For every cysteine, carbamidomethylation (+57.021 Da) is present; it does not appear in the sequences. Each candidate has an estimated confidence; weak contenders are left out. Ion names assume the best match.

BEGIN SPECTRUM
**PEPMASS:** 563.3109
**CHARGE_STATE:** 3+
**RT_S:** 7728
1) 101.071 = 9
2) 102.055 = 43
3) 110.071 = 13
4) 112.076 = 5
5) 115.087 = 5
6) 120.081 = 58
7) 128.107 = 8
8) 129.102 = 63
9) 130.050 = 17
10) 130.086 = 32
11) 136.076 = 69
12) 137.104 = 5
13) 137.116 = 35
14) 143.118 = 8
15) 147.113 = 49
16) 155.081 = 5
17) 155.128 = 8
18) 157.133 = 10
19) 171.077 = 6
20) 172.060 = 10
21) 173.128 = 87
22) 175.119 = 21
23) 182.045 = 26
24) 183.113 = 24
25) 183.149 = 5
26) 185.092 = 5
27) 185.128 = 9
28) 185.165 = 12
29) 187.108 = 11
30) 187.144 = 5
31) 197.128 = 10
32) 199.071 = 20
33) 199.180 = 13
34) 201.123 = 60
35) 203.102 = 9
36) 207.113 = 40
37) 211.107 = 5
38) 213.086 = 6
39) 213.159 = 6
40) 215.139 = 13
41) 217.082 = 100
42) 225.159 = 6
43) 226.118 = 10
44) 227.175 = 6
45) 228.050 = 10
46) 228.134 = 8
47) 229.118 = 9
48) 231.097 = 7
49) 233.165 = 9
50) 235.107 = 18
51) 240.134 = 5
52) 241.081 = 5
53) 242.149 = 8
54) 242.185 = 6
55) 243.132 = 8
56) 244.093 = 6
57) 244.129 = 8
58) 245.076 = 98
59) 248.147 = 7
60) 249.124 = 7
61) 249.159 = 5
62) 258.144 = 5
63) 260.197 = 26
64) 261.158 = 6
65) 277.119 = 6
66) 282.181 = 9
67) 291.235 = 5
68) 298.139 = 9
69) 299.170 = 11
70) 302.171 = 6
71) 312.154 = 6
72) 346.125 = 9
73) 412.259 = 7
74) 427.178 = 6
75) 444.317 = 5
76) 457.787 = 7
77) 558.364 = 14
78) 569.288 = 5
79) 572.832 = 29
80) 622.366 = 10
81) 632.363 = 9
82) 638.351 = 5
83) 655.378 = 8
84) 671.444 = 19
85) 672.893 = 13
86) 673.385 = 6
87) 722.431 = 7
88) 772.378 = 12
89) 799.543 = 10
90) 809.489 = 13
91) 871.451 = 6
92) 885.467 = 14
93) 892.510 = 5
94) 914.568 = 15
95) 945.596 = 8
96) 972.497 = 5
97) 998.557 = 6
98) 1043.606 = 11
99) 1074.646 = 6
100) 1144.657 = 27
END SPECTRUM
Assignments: 147.113 y1, 260.197 y2, 187.144 y3^2, 444.317 y4, 558.364 y5, 671.444 y6, 799.543 y7, 914.568 y8, 457.787 y8^2, 1043.606 y9, 1144.657 y10, 572.832 y10^2, 622.366 y11^2, 672.893 y12^2, 245.076 b2, 129.102 y1-18, 130.086 y1-17, 242.185 y2-18, 427.178 b4-18, 217.082 a2, 299.170 int INA, 302.171 int TVT, 346.125 int TED, 102.055 immonium E
Top candidate: DEVTVTEDKINALIK 99%
PTMs: none
Chemical formula: C73H126N18O27
Error: +4.1 ppm
Matched intensity: 39%
Source protein: Large ribosomal subunit protein P1 (RPLP1, P05386)
Organism: Homo sapiens
Residues the ladder does not order: D1-E2

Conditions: This one is from Homo sapiens. Experimental condition: material: breast tumour tissue (FFPE) spiked with super-SILAC mix. Fragmentation by HCD.